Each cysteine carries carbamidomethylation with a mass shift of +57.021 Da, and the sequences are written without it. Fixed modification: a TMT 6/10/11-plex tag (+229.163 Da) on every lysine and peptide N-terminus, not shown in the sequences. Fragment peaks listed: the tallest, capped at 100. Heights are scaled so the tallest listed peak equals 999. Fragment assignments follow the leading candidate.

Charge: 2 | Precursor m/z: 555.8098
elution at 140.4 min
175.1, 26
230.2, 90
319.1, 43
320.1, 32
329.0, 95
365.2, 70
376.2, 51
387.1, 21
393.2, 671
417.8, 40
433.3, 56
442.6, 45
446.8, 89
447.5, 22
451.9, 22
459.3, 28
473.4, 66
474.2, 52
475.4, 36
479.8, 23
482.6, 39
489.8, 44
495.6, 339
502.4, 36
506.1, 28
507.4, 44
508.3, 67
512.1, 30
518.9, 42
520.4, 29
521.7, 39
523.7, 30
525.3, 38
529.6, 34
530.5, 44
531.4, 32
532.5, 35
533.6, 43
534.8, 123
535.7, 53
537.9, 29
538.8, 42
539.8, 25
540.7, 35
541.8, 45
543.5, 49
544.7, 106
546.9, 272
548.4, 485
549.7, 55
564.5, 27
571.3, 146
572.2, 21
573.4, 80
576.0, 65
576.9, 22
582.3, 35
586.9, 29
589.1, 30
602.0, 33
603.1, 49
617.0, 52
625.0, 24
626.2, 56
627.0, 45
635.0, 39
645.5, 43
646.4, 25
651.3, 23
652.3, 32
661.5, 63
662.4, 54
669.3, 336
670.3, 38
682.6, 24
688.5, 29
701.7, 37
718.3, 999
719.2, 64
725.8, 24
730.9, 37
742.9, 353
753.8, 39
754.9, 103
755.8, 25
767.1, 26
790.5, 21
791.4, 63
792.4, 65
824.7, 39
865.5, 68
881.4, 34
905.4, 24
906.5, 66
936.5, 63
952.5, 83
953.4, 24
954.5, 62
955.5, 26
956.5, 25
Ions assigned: 175.1: y1, 508.3: y4, 718.3: y6, 865.5: b5, 936.5: b6, 365.2: a1, 393.2: y3 or b1, 546.9: precursor-H2O²⁺, 719.2: y6 13C
Likeliest peptide: YPLDFAR, 0.90
PTMs: only the fixed ones
Elemental formula: C50[13C]4H80N11[15N]O13
Intensity explained: 30%
Bond coverage: 4 of 6
Measured neutral mass: 1109.605 Da
Order not shown by the fragments: P2-L3, D4-F5

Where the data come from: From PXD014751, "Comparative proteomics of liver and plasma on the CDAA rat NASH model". The specimen is from Rattus norvegicus. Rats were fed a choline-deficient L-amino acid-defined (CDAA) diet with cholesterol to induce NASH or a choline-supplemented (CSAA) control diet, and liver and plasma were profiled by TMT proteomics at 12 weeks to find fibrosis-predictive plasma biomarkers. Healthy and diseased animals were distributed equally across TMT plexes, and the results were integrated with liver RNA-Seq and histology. Recorded for this sample: strain: Han Wistar (RjHan:WI); time: 12 weeks on diet; diet: CDAA and CSAA animals mixed in one TMT plex. Enzymatic digestion was performed using trypsin. Instrument: Orbitrap Fusion Lumos (fragmentation by CID). Low-resolution MS/MS; allow 0.5 m/z on fragment masses.